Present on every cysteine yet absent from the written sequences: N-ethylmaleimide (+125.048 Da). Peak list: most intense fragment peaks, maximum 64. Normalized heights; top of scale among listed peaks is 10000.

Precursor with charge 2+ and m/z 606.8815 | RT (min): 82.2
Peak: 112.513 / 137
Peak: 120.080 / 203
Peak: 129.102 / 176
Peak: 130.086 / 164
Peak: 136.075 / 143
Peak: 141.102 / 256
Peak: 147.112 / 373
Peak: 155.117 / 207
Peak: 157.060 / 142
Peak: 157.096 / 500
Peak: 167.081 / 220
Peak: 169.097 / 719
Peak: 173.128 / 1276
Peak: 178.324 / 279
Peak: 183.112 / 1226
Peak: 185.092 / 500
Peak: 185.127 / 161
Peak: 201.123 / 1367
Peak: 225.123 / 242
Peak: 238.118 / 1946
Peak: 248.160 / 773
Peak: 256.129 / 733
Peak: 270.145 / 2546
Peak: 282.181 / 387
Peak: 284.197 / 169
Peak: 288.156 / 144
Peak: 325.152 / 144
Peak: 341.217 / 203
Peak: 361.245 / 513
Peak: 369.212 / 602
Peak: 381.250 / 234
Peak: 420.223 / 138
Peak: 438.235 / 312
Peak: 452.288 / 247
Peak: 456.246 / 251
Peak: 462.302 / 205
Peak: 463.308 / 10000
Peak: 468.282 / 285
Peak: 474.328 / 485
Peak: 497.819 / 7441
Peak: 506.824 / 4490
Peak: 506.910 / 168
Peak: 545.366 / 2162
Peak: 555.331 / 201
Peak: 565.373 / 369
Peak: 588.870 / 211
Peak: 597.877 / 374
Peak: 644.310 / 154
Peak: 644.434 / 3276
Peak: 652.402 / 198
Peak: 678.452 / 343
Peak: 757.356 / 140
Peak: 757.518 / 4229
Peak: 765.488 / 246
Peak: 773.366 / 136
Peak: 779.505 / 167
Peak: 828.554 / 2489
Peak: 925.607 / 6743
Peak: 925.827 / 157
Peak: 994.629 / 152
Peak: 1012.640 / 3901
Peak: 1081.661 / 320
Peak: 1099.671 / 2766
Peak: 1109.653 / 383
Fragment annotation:
463.308	y9²⁺
497.819	y10-H2O²⁺
925.607	y9
506.824	y10²⁺
757.518	y7
1012.640	y10
644.434	y6
1099.671	y11
270.145	b3-H2O
828.554	y8
545.366	y5
238.118	SPA-H2O internal
201.123	b2
173.128	a2
183.112	b2-H2O
248.160	y2
256.129	SPA internal
169.097	PA internal
369.212	SPAL internal
361.245	y3
185.092	SP internal
157.096	SP-CO internal
474.328	y4
282.181	PAL internal
597.877	p-H2O²⁺
147.112	y1
565.373	PALVAL internal
1081.661	y11-H2O
438.235	b5-H2O
141.102	PA-CO internal
456.246	b5
452.288	PALVA internal
381.250	PALV internal
167.081	SP-H2O internal
129.102	y1-H2O
284.197	ALV internal
130.086	y1-NH3
185.127	AL internal
994.629	y10-H2O
288.156	b3
Rank 1: LSSPALVALLTK, probability 0.99
Modifications: none | Formula: C56H101N13O16 | Monoisotopic mass: 1211.7489 Da | Share of listed intensity explained: 93% | Cleavages seen: 11 of 11 | Neutral mass: 1211.748 Da

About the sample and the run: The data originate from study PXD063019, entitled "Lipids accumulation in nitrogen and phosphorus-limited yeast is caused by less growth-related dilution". Organisms in this study: Yarrowia lipolytica and Rhodotorula toruloides. Sample conditions: strain: IFO0880; material: cells; method: label-free data-dependent acquisition, Orbitrap Fusion Lumos. Proteins were cut into peptides with trypsin. Fragmentation = HCD.